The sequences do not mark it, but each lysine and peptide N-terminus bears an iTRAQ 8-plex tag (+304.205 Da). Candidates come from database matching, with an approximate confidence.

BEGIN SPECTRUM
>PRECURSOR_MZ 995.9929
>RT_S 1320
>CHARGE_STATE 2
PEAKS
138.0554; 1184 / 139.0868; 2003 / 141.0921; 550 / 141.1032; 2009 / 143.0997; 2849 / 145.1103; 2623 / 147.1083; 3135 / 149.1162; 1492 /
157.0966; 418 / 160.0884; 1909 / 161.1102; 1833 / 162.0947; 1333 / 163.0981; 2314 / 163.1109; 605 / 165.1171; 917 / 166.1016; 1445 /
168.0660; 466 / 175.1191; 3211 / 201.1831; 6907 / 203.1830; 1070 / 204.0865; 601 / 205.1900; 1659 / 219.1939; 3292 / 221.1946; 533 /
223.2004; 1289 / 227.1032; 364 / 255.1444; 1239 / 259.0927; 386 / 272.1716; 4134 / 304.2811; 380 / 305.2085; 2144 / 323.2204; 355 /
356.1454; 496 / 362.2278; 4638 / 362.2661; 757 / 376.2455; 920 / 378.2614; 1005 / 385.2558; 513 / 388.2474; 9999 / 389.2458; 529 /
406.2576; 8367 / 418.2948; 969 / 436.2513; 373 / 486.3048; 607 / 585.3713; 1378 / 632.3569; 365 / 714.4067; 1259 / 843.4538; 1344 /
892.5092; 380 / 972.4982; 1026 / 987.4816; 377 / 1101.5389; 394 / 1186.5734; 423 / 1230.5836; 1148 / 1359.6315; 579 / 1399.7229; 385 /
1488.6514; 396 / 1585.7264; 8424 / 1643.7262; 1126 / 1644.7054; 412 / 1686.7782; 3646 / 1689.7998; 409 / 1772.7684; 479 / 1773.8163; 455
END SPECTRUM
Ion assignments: y1 +R (175.12) | y2 +P (272.17) | y3 +I (385.26) | y4 +T (486.30) | y5 +V (585.37) | y6 +E (714.41) | y7 +E (843.45) | y8 +E (972.50) | y9 +E (1101.54) | y10 +E (1230.58) | y11 +E (1359.63) | y12 +E (1488.65) | y13 +P (1585.73) | b1 +T (406.26) | b3 +PE (632.36) | y2-NH3 (255.14) | a1 (378.26) | precursor-NH3++ (987.48) | int. PEE (356.15)
Putative peptide: TPEEEEEEEVTIPR [99%]
Calculated monoisotopic mass: 1989.9685 Da; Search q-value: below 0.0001; Observed mass: 1989.971 Da

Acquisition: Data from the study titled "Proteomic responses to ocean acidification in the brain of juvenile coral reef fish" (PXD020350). The sample under study is from Acanthochromis polyacanthus. The protease here was trypsin. Spectra from Q Exactive HF.